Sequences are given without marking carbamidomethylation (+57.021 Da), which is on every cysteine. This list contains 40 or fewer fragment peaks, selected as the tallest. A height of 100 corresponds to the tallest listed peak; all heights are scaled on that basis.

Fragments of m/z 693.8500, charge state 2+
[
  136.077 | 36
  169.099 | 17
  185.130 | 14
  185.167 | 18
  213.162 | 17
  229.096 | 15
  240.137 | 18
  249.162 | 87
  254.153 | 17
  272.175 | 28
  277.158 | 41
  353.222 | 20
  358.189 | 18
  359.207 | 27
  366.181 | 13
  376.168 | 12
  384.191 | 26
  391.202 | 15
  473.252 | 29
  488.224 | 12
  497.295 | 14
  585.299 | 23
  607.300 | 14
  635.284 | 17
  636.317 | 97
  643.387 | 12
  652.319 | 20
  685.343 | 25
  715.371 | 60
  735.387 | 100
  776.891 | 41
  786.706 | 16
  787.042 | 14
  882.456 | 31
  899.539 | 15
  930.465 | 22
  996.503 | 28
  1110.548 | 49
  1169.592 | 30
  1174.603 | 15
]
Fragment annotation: 735.387 = y6 | 636.317 = y5 | 249.162 = a2 | 1110.548 = y9 | 277.158 = b2 | 136.077 = imm. Y | 882.456 = y7 | 473.252 = y4 | 272.175 = y2 | 996.503 = y8 | 359.207 = y3 | 685.343 = precursor-NH3 2+ | 652.319 = b5 | 635.284 = b5-NH3 | 229.096 = internal-NN | 391.202 = b3 | 488.224 = b4-NH3 | 376.168 = internal-NNF
Peptide candidates:
- LYNNFVYNSPR	99%
Elemental formula: C64H91N17O18
Theoretical neutral mass: 1385.6728 Da
Mass error: +9.1 ppm
Measured neutral mass: 1385.685 Da
Order not shown by the fragments: L1-Y2, P10-R11

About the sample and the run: The sample under study is from Homo sapiens. The method of fragmentation was HCD.